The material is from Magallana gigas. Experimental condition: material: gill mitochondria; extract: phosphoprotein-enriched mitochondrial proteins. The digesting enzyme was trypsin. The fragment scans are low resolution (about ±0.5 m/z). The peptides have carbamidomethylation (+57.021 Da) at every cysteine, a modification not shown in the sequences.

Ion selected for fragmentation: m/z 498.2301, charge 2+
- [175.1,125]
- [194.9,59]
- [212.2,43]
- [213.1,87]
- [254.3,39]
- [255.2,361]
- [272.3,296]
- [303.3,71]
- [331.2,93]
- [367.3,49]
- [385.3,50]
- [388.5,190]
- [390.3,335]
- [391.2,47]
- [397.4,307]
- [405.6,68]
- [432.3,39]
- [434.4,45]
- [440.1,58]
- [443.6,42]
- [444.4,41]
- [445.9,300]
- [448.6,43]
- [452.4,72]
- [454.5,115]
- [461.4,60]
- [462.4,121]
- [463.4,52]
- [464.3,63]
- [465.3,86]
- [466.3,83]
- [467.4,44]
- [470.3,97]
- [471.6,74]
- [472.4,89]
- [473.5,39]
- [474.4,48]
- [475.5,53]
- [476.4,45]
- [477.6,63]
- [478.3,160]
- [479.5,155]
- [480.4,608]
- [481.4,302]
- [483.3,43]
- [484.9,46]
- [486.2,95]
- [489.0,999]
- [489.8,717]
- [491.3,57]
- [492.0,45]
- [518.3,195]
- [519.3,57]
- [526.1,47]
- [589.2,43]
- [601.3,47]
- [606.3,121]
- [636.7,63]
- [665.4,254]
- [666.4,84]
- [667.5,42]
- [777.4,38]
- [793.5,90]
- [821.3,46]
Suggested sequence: SDQFQSQR
Confidence: 99%
Also possible: none found
Modifications: none
Calculated monoisotopic mass: 994.4468 Da
Error: -1.2 ppm
Order not shown by the fragments: S1-D2, S6-Q7
Marked peaks:
- y3 +SQR, 390.3
- y4 +Q, 518.3
- y5 +F, 665.4
- y6 +Q, 793.5
- y6²⁺, 397.4
- b3 +SDQ, 331.2
- b4 +F, 478.3
- b5 +Q, 606.3
- b7 +SQ, 821.3
- y7-H2O²⁺, 445.9
- b5-NH3, 589.2
- y1 or a2, 175.1
- prec-H2O²⁺, 489.0
- y3 13C, 391.2
- y4 13C, 519.3
- y5 13C, 666.4